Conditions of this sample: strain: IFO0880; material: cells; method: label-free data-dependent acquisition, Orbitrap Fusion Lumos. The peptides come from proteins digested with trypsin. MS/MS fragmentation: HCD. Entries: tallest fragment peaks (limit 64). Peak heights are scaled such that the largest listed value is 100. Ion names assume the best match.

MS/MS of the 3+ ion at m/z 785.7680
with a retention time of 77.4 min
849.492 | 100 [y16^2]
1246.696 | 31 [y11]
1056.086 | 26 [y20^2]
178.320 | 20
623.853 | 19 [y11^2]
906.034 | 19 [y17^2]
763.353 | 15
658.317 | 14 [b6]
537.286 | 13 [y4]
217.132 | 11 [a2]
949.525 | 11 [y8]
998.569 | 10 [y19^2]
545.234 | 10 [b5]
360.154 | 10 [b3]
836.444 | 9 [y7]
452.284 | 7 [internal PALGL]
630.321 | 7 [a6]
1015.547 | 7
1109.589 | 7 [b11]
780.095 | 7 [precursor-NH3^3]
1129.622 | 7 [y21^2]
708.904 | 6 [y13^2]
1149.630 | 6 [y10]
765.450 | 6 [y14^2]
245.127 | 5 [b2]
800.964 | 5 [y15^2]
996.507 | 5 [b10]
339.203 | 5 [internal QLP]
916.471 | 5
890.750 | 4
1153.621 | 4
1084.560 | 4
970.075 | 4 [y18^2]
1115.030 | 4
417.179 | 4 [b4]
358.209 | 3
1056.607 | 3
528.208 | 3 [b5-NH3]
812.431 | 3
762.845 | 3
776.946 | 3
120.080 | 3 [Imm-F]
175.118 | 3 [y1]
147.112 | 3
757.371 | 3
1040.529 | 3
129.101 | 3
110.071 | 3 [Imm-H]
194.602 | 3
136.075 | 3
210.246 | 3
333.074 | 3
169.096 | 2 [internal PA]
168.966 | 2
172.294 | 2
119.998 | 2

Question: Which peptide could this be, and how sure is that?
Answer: PFDGQLPALGLPSIIGNKPHQR
Estimated confidence: 99%

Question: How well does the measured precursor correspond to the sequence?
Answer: Expected m/z 785.7692; deviation -1.6 ppm.

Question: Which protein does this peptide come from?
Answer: Acetyl-CoA carboxylase (FGENESH: predicted gene_1.238, A0A0K3C6V6, Rhodotorula toruloides), residues 780 to 801.